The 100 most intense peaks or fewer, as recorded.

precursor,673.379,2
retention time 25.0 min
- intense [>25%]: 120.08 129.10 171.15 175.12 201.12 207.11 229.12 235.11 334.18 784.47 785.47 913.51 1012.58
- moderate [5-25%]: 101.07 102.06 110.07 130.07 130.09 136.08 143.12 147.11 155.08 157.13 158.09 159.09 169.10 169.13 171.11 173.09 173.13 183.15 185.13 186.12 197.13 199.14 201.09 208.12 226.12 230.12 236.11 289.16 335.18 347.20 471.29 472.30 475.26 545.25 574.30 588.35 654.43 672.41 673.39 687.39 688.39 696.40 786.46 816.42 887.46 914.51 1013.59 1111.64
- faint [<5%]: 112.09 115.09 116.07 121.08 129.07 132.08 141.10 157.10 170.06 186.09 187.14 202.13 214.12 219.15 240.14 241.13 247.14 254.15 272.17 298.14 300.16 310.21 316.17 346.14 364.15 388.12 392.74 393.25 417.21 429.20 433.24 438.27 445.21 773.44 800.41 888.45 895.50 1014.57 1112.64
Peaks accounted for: y1 = 175.12 | y3 = 347.20 | y4 = 475.26 | y5 = 588.35 | y7 = 784.47 | y7^2 = 392.74 | y8 = 913.51 | y9 = 1012.58 | y10 = 1111.64 | b2 = 235.11 | b3 = 334.18 | b4 = 433.24 | y1-NH3 = 158.09 | y8-H2O = 895.50 | b3-H2O = 316.17 | a2 = 207.11 | int(AT-H2O) = 155.08 | int(PV-CO) = 169.13 | int(VV-CO) = 171.15 | int(AT) = 173.09 | int(PV) = 197.13 | int(VV) = 199.14 | int(VE-CO) = 201.12 | int(FV-CO) = 219.15 | int(VE) = 229.12 | int(FV) = 247.14 | int(PVI) = 310.21 | int(PVIQ) = 438.27 | imm Q = 101.07 | imm E = 102.06 | imm R-NH3 = 112.09 | imm F = 120.08 | imm F+i = 121.08 | int(VE-CO)+i = 202.13 | a2+i = 208.12 | b2+i = 236.11 | b3+i = 335.18 | y7+i = 785.47 | y8+i = 914.51 | y9+i = 1013.59 | y10+i = 1112.64
Best candidate: SFVVEPVIQATR (prob. 99%)
Molecular formula: C61H100N16O18; Bonds covered: 8 of 11; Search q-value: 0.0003; Protein's organism: Nitrospira moscoviensis; Order taken from the database: S1-F2, P6-V7, A10-T11

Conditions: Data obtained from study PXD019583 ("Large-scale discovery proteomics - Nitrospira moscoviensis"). Species: Nitrospira moscoviensis. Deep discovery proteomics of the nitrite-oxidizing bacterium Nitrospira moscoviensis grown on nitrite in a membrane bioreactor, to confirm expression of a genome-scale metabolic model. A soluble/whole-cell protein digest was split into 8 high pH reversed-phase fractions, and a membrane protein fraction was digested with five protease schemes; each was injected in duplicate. Sample details: strain: M-1; genome: NZ_CP011801.1; material: cells; medium: NOB mineral salts medium with nitrite; setting: membrane bioreactor, steady state; extract: membrane protein fraction (DDM solubilised). The protease here was trypsin. Instrument: Q Exactive.